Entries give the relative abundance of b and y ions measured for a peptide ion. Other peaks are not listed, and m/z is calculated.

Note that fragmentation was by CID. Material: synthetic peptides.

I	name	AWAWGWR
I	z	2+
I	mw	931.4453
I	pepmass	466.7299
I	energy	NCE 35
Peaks
175.1190 : 0.021 y1
258.1237 : 0.683 b2
302.6532 : 0.005 y4++
329.1608 : 0.238 b3
338.1717 : 0.020 y5++
361.1983 : 0.047 y2
418.2197 : 0.280 y3
431.2114 : 0.134 y6++
515.2401 : 0.110 b4
572.2616 : 0.032 b5
604.2991 : 0.575 y4
675.3362 : 1.000 y5
758.3409 : 0.033 b6
861.4155 : 0.007 y6

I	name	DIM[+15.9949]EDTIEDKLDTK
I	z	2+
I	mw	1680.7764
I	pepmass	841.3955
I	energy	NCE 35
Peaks
248.1605 : 0.268 y2
363.1874 : 0.093 y3
376.1537 : 0.095 b3
476.2715 : 0.217 y4
481.2637 : 0.013 y8++
505.1963 : 0.048 b4
531.7875 : 0.029 y9++
589.3010 : 0.015 y10++
604.3665 : 0.452 y5
620.2232 : 0.179 b5
719.3934 : 0.361 y6
721.2709 : 0.180 b6
727.3400 : 0.543 y12++
768.3427 : 0.070 b13++
783.8820 : 0.427 y13++
834.3550 : 0.021 b7
848.4360 : 0.110 y7
961.5201 : 0.250 y8
963.3976 : 0.189 b8
1062.5677 : 0.569 y9
1078.4244 : 0.102 b9
1177.5947 : 0.416 y10
1206.5194 : 0.144 b10
1306.6372 : 0.241 y11
1319.6035 : 0.179 b11
1434.6305 : 1.000 b12
1453.6726 : 0.042 y12
1535.6781 : 0.111 b13

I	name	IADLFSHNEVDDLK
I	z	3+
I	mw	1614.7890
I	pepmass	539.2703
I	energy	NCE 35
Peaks
185.1284 : 0.270 b2
188.1155 : 0.001 y3++
245.6290 : 0.001 y4++
260.1969 : 0.329 y2
295.1632 : 0.009 y5++
300.1554 : 0.211 b3
359.6845 : 0.002 y6++
375.2238 : 0.057 y3
392.7030 : 0.016 b7++
413.2395 : 0.102 b4
416.7060 : 0.010 y7++
449.7245 : 0.011 b8++
485.2354 : 0.084 y8++
490.2508 : 0.097 y4
514.2458 : 0.198 b9++
528.7515 : 0.250 y9++
560.3079 : 0.070 b5
563.7800 : 0.121 b10++
589.3192 : 0.130 y5
602.2856 : 1.000 y10++
647.3399 : 0.008 b6
658.8277 : 0.672 y11++
718.3618 : 0.066 y6
735.3490 : 0.006 b13++
784.3988 : 0.015 b7
832.4047 : 0.041 y7
898.4418 : 0.006 b8
969.4636 : 0.016 y8
1027.4844 : 0.048 b9
1056.4956 : 0.017 y9
1126.5527 : 0.004 b10
1203.5641 : 0.005 y10
1356.6067 : 0.006 b12
1469.6907 : 0.001 b13